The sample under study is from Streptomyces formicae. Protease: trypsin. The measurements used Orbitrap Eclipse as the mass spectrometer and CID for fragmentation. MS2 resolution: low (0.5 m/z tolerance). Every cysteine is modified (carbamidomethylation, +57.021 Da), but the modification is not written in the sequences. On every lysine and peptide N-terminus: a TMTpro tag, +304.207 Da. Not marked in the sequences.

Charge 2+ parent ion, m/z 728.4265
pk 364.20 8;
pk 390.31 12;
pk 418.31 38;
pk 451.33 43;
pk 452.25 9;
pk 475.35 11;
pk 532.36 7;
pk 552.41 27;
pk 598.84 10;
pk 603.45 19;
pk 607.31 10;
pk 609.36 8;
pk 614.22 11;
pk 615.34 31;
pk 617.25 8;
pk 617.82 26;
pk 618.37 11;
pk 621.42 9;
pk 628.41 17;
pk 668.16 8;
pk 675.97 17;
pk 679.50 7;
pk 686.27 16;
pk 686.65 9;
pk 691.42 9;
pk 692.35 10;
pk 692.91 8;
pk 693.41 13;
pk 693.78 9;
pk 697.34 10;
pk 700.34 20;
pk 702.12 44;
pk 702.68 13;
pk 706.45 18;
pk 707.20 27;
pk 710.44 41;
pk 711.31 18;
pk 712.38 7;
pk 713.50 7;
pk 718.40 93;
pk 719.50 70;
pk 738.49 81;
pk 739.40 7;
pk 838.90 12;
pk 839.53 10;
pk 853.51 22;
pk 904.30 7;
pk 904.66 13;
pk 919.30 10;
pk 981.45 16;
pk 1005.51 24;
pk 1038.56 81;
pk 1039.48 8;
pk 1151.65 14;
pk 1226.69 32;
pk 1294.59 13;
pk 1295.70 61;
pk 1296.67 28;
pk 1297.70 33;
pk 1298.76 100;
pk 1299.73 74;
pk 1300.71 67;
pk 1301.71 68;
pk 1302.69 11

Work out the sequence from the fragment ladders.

A precursor at m/z 728.4265 with charge 2+ means a neutral mass of 1454.838 Da.

The y-ion series, read from the C-terminus, with a start of 19.018 (water plus a proton):
y1 451.33: +432.31 = K(+304.21)
y2 552.41: +101.08 = T
y3 738.49: +186.08 = W
y4 853.51: +115.02 = D
y 981.45: +127.94 = a gap, perhaps Q, or A + G
y 1038.56: +57.11 = G
What remains between the final y ion and the whole peptide (MH+)? 417.29 = L/I with the terminal +304.21

b ladder, read from the N-terminal end, beginning with a proton (1.007):
b1 418.31: +417.30 = L/I with the terminal +304.21
b2 475.35: +57.04 = G
b3 532.36: +57.01 = G
b4 603.45: +71.09 = A
b5 718.40: +114.95 = D
b6 904.30: +185.90 = W
b7 1005.51: +101.21 = T
Subtracting water and the last b ion from MH+: 432.33 = K(+304.21)

Record: peptide LGGADWTK, matched; mass 1454.838 Da, calculated. The ladders do not distinguish L from I.

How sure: 99%
Explained peaks:
- a1, 390.31
- b1, 418.31
- y1, 451.33
- y1 isotope, 452.25
- b2, 475.35
- b3, 532.36
- y2, 552.41
- b4, 603.45
- b5-H2O, 700.34
- b5, 718.40
- y3, 738.49
- y3 isotope, 739.40
- y4, 853.51
- b6, 904.30
- y6, 981.45
- b7, 1005.51
- y7, 1038.56
- y7 isotope, 1039.48